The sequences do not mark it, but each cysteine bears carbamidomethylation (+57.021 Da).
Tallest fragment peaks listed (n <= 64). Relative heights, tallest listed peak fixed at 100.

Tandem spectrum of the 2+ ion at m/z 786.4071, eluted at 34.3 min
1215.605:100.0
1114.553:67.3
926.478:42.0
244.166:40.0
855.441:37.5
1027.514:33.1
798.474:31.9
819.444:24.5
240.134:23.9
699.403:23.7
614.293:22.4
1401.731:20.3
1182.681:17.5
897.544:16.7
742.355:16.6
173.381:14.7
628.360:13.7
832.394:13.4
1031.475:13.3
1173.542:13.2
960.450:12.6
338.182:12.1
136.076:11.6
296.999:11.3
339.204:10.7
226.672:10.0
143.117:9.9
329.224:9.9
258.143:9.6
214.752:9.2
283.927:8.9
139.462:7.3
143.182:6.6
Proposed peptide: GISVTSTALQFEYR (99%)
PTMs: none; Formula: C70H110N18O23; Calculated mass: 1570.7991 Da; Precursor mass error: +0.3 ppm; Intensity explained: 55%; Backbone bonds with an ion: 9 of 13; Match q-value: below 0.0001; Neutral mass: 1570.800 Da; Residues the ladder does not order: G1-S3, F11-E12, Y13-R14
Peak annotations: 136.076 Imm-Y; 143.117 a2+; 240.134 b3-H2O+; 258.143 b3+; 338.182 y2+; 339.204 b4-H2O+; 614.293 y4+; 742.355 y5+; 855.441 y6+; 926.478 y7+; 1027.514 y8+; 1114.553 y9+; 1215.605 y10+

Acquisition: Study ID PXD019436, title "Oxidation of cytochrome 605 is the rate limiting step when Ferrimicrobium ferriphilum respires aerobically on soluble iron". Sample organism: Ferrimicrobium acidiphilum DSM 19497. Peptides were generated by digestion with trypsin. Instrument: Orbitrap Fusion, HCD.